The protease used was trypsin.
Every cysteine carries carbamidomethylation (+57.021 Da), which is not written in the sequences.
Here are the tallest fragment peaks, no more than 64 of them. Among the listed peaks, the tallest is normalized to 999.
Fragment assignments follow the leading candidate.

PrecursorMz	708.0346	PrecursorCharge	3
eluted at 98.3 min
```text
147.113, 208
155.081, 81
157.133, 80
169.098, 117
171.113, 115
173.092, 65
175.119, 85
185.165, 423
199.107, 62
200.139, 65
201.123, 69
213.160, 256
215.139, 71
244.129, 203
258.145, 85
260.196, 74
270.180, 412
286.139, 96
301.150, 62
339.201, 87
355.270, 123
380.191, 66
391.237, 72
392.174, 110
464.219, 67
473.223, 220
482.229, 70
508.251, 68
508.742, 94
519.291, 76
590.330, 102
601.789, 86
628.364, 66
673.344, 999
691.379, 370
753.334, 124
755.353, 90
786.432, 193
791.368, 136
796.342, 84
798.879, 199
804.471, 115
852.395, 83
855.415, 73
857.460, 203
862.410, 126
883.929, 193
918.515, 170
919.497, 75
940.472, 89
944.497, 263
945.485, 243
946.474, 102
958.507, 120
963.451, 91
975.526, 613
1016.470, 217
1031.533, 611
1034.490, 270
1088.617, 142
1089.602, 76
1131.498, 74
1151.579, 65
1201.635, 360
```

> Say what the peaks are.
mz,ion
147.113,y1+
215.139,a2+
244.129,internal ATA
260.196,y2+
301.150,internal TAQ
380.191,b3+
391.237,y3+
473.223,b10-H2O++
482.229,b10++
508.251,b5+
508.742,b11-H2O++
519.291,y4+
590.330,y5+
691.379,y6+
791.368,b8+
804.471,y7+
862.410,b9+
918.515,y8+
958.507,y9-NH3+
963.451,b10+
975.526,y9+
1016.470,b11-H2O+
1034.490,b11+
1088.617,y10+

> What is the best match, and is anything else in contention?
EIHAGPGEATAIGNITAQMLK, confident, 99%
Likely interfering peptide: VIGLSSALPAICGR (2+), giving y1+ 175.119, b2+ 213.160, b3+ 270.180, b7+ 628.364, y6+ 673.344, y7+ 786.432, y8+ 857.460, y9+ 944.497, y10+ 1031.533, y12+ 1201.635